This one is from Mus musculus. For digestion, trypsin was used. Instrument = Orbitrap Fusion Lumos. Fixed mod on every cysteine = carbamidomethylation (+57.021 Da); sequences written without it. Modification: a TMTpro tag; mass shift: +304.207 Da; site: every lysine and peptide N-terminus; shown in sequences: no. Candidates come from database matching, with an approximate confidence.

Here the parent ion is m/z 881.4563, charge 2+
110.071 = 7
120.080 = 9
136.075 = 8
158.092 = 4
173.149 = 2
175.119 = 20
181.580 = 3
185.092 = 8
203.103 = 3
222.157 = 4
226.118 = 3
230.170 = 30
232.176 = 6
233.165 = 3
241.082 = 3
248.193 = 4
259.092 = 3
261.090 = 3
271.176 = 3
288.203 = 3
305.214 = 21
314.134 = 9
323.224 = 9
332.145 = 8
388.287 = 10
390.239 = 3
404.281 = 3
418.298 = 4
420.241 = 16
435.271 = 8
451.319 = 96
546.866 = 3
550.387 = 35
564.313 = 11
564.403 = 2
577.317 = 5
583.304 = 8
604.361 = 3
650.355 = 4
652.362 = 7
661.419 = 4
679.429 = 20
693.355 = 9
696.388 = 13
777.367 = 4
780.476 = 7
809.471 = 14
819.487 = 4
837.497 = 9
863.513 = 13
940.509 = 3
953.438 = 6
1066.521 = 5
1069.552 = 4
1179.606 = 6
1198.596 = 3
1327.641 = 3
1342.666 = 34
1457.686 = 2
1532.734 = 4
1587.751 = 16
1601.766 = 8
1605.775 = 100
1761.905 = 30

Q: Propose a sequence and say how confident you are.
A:
1. DYLLMEEEFIR 0.99

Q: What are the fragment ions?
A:
- 120.080: immonium F
- 136.075: immonium Y
- 158.092: y(1)-17
- 175.119: y(1)
- 271.176: y(2)-17
- 288.203: y(2)
- 305.214: whole tag
- 390.239: YLL internal
- 420.241: b(1)
- 435.271: y(3)
- 564.313: y(4)
- 583.304: b(2)
- 693.355: y(5)
- 696.388: b(3)
- 809.471: b(4)
- 940.509: b(5)
- 953.438: y(7)
- 1066.521: y(8)
- 1069.552: b(6)
- 1179.606: y(9)
- 1198.596: b(7)
- 1327.641: b(8)
- 1342.666: y(10)
- 1761.905: precursor